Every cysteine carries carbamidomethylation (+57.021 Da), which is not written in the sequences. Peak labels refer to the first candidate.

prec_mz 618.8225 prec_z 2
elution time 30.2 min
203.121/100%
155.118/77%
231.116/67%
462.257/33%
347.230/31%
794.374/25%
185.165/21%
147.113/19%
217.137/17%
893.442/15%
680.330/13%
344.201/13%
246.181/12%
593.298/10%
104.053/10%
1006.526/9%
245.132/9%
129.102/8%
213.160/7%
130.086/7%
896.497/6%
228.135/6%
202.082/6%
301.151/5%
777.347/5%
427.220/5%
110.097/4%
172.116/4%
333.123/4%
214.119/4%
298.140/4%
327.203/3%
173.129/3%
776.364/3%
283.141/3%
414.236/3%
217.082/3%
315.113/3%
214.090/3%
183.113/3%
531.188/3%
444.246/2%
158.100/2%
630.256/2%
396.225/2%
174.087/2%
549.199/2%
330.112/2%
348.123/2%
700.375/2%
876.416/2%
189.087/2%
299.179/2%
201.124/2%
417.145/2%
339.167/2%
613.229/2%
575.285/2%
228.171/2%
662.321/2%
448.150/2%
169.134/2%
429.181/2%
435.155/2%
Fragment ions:
147.113  y1 +K
246.181  y2 +V
347.230  y3 +T
462.257  y4 +N(deam)
593.298  y5 +M
680.330  y6 +S
794.374  y7 +N
893.442  y8 +V
1006.526  y9 +L
231.116  b2 +VM
344.201  b3 +L
129.102  y1-H2O
130.086  y1-NH3
228.171  y2-H2O
444.246  y4-H2O
575.285  y5-H2O
662.321  y6-H2O
776.364  y7-H2O
777.347  y7-NH3
876.416  y8-NH3
203.121  a2
173.129  int. TV-CO
174.087  int. NS-CO
183.113  int. TV-H2O
185.165  int. LV-CO
189.087  int. N(deam)T-CO
201.124  int. TV
202.082  int. NS
213.160  int. LV
214.119  int. VN
217.082  int. N(deam)T
217.137  int. ML-CO
245.132  int. ML
283.141  int. VNS-H2O
301.151  int. VNS
315.113  int. NSM-H2O
327.203  int. LVN
330.112  int. MN(deam)T-H2O
333.123  int. NSM
348.123  int. MN(deam)T
414.236  int. LVNS
435.155  int. SMN(deam)T
448.150  int. NSMN(deam)
104.053  imm M
First choice: VMLVNSMN(deam)TVK, 99%
Mods: deamidation on N8
Formula: C52H93N13O17S2
Calculated monoisotopic mass: 1235.6254 Da
Mass error: +4.1 ppm
Protein match: Vinculin (VCL, P18206)
Position in protein: 189-199
Organism: Homo sapiens
Residues the ladder does not order: V1-M2

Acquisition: Source species: Homo sapiens. Sample conditions: clinical group: histologically normal; time: adult; material: platelets; extract: basic reversed-phase peptide fractionation; method: basic reversed-phase fractionation, LTQ Orbitrap Velos; fraction: 23. Digestion of the proteins employed trypsin. Frag. method: HCD.